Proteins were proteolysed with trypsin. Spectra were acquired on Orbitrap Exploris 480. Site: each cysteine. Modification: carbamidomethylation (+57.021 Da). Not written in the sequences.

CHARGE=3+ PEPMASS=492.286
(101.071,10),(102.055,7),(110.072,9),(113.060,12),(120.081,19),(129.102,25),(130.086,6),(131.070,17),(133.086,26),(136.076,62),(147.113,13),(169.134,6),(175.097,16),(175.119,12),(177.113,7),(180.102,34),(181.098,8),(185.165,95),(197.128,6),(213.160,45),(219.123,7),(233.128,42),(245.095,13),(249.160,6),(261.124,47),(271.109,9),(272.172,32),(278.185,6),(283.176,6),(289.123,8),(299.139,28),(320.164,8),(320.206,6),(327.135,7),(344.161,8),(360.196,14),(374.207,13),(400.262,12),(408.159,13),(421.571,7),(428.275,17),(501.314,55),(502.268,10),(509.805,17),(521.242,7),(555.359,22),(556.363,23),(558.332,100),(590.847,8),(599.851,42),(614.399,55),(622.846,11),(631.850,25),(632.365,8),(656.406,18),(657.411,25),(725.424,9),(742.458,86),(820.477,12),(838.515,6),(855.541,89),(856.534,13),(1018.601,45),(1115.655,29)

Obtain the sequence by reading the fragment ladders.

Precursor at m/z 492.286 and 3+, hence neutral mass 1473.836 Da.

y series, read from the C-terminus, starting from water plus a proton (19.018):
y1 175.119: +156.101 = R
y2 272.172: +97.053 = P
y3 400.262: +128.090 = K
y4 501.314: +101.052 = T
y5 614.399: +113.085 = L/I
y6 742.458: +128.059 = Q
y7 855.541: +113.083 = L/I
y8 1018.601: +163.060 = Y
y9 1115.655: +97.054 = P
Delta mass, final y ion to intact peptide (MH+): 359.19 = a stretch of undetermined residues

b ions in order from the N-terminus, measured from a proton (1.007):
b2 213.160: +212.153 = a gap that may be L/I + V (this step gives no order)
b3 360.196: +147.036 = M(+15.99)

Sequence with mass gaps: <212.153>M[+15.9949]PYLQLTKPR. Each L may be isoleucine.

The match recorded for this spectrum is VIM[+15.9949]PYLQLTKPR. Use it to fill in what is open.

Gap 212.153 -> VI (212.152)
Peptide mass: 1473.838 Da (calculated).

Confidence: 99%
Explained peaks: [(101.07, "imm. Q"), (136.08, "imm. Y"), (175.12, "y1"), (185.17, "a2"), (213.16, "b2"), (245.10, "int. M[+15.9949]P"), (261.12, "int. IM[+15.9949]"), (272.17, "y2"), (360.20, "b3"), (374.21, "int. PYL"), (400.26, "y3"), (408.16, "int. M[+15.9949]PY"), (421.57, "y10^3"), (428.28, "y7^2"), (501.31, "y4"), (502.27, "int. PYLQ"), (509.81, "y8^2"), (521.24, "int. IM[+15.9949]PY"), (558.33, "y9^2"), (599.85, "y10-CH4SO^2"), (614.40, "y5"), (622.85, "y10-H2O^2"), (631.85, "y10^2"), (725.42, "y6-NH3"), (742.46, "y6"), (838.52, "y7-NH3"), (855.54, "y7"), (1018.60, "y8"), (1115.66, "y9")]